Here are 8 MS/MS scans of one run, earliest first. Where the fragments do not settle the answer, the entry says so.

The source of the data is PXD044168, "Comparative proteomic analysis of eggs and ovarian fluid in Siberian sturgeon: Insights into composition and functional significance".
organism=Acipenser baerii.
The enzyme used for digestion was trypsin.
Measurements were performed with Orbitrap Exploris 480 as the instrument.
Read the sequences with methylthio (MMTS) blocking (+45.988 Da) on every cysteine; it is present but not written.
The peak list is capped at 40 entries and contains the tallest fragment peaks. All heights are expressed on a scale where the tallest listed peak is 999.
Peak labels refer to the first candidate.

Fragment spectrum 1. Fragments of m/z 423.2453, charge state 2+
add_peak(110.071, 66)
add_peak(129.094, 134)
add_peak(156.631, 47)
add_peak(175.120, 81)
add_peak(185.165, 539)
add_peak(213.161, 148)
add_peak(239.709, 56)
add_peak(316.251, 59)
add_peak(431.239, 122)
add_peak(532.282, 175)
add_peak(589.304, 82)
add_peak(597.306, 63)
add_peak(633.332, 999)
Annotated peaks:
175.12: y1
431.24: y4
532.28: y5
633.33: y6
213.16: b2
185.17: a2
Proposed sequence: LVTTAANR
P(correct): 85%
Mods: none | Chemical formula: C35H64N12O12 | Precursor mass error: -0.7 ppm | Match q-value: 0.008

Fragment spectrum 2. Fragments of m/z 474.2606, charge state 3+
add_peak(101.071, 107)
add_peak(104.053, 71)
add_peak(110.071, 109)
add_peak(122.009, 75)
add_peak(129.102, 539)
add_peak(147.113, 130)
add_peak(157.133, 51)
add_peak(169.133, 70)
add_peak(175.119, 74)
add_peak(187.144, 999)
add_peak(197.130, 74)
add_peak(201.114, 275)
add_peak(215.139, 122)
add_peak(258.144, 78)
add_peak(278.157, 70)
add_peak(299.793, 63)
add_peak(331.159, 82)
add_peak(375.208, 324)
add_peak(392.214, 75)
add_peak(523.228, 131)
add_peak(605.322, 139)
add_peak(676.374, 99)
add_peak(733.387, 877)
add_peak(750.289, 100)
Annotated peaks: none made
Proposed sequence: unknown

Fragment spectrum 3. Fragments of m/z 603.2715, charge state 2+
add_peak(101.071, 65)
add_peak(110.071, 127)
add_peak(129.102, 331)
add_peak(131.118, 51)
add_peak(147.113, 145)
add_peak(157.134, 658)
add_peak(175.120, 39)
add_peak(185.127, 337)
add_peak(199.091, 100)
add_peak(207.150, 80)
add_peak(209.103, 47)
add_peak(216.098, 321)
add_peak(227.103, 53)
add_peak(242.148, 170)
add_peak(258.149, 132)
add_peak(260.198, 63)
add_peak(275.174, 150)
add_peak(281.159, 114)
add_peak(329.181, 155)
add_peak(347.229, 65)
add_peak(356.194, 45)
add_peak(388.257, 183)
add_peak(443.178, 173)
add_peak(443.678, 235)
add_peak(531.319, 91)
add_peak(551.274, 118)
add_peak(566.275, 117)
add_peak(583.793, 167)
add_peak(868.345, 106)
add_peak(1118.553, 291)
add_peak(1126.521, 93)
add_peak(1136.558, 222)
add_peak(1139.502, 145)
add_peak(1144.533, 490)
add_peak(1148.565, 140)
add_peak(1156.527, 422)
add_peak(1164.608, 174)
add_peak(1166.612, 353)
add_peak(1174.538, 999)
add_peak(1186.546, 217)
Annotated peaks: none made
Proposed sequence: unidentified

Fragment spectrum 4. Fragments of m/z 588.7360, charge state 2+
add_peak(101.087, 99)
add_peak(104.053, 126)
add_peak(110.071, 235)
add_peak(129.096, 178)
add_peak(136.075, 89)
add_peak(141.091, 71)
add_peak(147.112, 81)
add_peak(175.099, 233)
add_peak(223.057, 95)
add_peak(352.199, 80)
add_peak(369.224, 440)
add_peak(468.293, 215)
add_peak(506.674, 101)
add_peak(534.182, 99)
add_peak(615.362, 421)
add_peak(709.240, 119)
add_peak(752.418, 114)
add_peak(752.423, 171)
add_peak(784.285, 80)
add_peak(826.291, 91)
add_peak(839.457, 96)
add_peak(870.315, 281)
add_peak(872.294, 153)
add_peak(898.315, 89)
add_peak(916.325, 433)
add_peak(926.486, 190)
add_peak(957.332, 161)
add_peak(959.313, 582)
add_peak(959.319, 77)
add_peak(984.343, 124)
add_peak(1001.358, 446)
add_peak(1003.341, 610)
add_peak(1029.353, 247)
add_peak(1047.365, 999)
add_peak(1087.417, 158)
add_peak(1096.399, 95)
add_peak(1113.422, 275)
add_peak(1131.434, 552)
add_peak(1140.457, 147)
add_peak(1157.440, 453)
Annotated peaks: none made
Proposed sequence: none found

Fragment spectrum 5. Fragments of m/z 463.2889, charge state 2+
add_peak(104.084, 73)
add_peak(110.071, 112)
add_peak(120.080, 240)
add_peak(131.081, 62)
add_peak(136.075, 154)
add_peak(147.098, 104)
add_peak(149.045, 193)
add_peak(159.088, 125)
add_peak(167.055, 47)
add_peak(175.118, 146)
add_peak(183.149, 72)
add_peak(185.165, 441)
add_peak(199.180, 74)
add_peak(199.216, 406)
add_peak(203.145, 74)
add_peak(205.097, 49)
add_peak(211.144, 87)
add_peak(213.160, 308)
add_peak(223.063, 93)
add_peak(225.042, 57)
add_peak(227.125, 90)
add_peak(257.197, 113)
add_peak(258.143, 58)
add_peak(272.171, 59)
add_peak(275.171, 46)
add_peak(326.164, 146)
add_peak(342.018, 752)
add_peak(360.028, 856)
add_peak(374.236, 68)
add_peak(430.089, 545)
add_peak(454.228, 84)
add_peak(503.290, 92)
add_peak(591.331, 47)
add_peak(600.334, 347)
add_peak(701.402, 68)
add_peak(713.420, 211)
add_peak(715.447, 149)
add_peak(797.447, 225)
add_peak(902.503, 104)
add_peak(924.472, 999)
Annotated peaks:
275.17: y2
374.24: y3
600.33: y5
713.42: y6
213.16: b2
258.14: y2-NH3
185.17: a2
Proposed sequence: IVIPEVQK
P(correct): 85%
Mods: none | Chemical formula: C43H76N10O12 | Precursor mass error: -1.3 ppm | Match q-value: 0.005

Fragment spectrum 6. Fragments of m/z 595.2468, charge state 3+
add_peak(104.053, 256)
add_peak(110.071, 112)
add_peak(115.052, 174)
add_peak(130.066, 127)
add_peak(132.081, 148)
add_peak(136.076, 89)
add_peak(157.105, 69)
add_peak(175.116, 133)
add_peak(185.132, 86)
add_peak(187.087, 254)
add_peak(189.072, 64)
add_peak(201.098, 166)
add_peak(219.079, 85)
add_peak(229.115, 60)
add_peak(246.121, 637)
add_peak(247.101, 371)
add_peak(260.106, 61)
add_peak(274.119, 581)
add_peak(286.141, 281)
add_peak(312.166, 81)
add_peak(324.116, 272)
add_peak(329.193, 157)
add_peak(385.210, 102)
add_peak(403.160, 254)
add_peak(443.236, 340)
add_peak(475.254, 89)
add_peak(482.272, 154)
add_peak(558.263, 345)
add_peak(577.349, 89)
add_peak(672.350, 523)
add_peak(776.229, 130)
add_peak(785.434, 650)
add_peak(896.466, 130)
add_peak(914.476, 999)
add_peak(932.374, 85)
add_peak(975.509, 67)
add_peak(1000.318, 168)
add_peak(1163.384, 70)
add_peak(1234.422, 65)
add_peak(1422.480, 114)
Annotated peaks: none made
Proposed sequence: not identified

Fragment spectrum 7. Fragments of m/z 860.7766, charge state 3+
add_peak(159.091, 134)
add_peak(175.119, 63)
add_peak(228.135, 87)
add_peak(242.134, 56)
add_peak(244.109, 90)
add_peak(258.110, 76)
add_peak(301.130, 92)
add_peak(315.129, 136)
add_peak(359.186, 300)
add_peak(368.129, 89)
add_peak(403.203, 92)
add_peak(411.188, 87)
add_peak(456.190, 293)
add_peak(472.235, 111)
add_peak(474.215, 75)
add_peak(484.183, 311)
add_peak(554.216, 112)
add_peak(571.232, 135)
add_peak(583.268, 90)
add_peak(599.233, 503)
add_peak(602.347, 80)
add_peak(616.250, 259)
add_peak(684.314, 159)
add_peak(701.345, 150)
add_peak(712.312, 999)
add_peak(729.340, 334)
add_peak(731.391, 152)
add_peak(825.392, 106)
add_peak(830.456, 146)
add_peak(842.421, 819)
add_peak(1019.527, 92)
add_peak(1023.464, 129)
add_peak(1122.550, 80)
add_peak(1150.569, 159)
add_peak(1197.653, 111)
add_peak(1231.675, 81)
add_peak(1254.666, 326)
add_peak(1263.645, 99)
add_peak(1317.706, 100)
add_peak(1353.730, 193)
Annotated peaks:
175.12: y1
602.35: y4
731.39: y5
830.46: y6
1019.53: b9
1150.57: b10
1263.65: b11
159.09: Imm-W
Proposed sequence: LQVEHPVSEMITGTDLVEWQLR
P(correct): 90%
Mods: none | Chemical formula: C114H182N30O36S | Precursor mass error: +1.0 ppm | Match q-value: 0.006

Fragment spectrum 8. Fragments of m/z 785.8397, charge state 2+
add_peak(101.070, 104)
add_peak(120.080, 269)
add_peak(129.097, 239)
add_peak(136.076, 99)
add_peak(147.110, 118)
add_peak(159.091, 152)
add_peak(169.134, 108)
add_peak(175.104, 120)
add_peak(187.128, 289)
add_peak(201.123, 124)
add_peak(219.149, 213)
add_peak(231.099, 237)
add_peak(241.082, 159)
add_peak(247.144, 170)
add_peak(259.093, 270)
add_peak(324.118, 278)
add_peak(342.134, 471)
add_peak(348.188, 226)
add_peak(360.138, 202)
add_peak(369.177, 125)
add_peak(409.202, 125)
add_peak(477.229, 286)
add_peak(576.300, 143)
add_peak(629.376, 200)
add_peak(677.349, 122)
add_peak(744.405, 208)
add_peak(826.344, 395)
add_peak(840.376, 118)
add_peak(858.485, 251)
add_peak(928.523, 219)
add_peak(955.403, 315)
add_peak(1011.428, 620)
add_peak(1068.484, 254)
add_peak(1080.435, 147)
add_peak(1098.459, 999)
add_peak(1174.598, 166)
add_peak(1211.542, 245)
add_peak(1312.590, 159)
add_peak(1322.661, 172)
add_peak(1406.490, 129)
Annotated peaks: none made
Proposed sequence: unassigned